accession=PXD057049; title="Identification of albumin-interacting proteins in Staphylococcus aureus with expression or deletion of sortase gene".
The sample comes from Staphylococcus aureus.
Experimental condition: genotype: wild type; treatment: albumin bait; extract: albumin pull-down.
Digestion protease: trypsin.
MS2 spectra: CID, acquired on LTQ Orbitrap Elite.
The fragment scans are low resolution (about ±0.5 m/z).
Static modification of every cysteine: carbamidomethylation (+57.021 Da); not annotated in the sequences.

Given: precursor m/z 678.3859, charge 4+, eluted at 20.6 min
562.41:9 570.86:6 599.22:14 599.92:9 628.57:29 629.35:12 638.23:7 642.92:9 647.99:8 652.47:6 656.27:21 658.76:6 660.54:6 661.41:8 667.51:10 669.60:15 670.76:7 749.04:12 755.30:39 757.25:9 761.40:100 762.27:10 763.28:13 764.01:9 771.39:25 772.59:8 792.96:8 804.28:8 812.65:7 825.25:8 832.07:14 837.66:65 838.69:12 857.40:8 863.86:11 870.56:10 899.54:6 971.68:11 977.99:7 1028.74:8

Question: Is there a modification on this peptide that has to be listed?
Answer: No, none.

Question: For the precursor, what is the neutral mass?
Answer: 2709.514 Da, which is the difference m/z − 1.00728 multiplied by 4.

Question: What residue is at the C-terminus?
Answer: R = arginine.

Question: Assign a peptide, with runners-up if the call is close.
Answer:
* TVTKPQTTQTVSKIAQVKPNNTGIR (99%)

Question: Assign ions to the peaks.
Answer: [(656.27, "y12^2 or y6-H2O"), (761.40, "y21^3"), (771.39, "y7"), (792.96, "b15^2"), (837.66, "y23^3"), (857.40, "b8"), (863.86, "y16^2"), (899.54, "y8"), (977.99, "y18^2"), (1028.74, "y19^2")]

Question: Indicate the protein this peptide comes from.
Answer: Bifunctional autolysin (atl, P0C5Z8), residues 777 to 801 (not unique: other genes encoding it, 10).